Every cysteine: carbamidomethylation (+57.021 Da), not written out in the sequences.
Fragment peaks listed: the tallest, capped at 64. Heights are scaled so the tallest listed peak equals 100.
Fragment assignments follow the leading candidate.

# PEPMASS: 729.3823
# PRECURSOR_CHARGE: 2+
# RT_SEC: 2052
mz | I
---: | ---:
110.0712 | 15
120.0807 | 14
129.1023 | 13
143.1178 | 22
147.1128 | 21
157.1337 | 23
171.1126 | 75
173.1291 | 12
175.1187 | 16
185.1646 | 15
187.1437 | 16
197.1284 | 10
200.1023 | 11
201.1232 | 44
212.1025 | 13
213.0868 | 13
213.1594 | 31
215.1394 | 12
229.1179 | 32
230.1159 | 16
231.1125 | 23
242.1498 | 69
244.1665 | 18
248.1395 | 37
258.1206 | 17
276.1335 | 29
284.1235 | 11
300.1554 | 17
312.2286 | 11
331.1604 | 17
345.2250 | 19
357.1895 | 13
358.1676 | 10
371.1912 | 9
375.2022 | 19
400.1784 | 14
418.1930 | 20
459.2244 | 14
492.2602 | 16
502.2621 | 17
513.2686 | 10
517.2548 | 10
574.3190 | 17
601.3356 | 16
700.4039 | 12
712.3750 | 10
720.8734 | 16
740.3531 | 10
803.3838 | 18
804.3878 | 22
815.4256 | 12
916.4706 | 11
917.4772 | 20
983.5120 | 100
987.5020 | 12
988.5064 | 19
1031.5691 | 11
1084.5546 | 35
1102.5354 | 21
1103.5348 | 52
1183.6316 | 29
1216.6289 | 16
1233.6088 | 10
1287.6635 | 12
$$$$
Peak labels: 147.1128 (y1), 574.3190 (y5), 804.3878 (y7), 917.4772 (y8), 459.2244 (y8++), 988.5064 (y9), 1103.5348 (y10), 1216.6289 (y11), 1287.6635 (y12), 171.1126 (b2), 242.1498 (b3), 129.1023 (y1-H2O), 143.1178 (a2), 720.8734 (prec-NH3++), 300.1554 (int AID)
Peptide candidates:
1. VAAIDALN(+0.98)DGELQK (prob. 90%)
Mods: deamidation on N8
Formula: C62H104N16O24
Calculated mass: 1456.7409 Da
Precursor mass error: +6.2 ppm
Bonds covered: 8 of 13
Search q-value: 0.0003

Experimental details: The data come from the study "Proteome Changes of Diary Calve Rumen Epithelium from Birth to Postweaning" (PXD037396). Sample organism: Bos taurus. Recorded for this sample: strain: Holstein; material: rumen epithelium. The digesting enzyme was trypsin. Mass spectrometer: Q Exactive HF. Fragmentation method: HCD.